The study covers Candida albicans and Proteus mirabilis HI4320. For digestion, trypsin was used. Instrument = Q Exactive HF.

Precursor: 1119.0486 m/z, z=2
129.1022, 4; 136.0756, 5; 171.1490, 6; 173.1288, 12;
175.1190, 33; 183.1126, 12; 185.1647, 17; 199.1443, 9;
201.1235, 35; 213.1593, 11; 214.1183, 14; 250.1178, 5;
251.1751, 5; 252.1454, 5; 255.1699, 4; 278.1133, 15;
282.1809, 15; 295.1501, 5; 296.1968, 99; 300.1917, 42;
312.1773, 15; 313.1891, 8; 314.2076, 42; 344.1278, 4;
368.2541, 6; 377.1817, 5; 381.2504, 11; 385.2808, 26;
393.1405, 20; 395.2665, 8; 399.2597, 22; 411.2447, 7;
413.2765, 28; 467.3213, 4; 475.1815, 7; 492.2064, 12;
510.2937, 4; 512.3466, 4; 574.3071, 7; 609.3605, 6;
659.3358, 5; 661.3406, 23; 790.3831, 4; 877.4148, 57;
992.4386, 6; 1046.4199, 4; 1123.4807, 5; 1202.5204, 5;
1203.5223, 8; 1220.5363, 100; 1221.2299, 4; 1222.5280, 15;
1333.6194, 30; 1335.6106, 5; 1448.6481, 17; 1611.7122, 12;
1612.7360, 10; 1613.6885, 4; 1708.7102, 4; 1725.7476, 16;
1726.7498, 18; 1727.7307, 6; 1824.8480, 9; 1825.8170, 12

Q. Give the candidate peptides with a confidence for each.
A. ISLVVNYDIPMDSESYVHR 99%

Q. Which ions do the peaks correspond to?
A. 175.12 y1, 312.18 y2, 411.24 y3, 574.31 y4, 661.34 y5, 790.38 y6, 877.41 y7, 992.44 y8, 1123.48 y9, 1220.54 y10, 1333.62 y11, 1448.65 y12, 1611.71 y13, 1725.75 y14, 201.12 b2, 314.21 b3, 413.28 b4, 512.35 b5, 295.15 y2-NH3, 1202.52 y10-H2O, 1708.71 y14-NH3, 183.11 b2-H2O, 296.20 b3-H2O, 395.27 b4-H2O, 609.36 b6-NH3, 173.13 a2, 385.28 a4, 171.15 VV-CO internal, 185.16 LV-CO internal, 199.14 VV internal, 213.16 LV internal, 214.12 VN internal, 250.12 NY-CO internal, 278.11 NY internal, 282.18 SLV-H2O internal, 300.19 SLV internal, 313.19 VVN internal, 344.13 PMD internal, 377.18 VNY internal, 393.14 NYD internal, 399.26 SLVV internal, 492.21 VNYD internal, 136.08 imm Y, 1726.75 y14 M+1

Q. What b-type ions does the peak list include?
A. b2, b3, b4 and b5.

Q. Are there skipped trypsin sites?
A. The peptide contains none.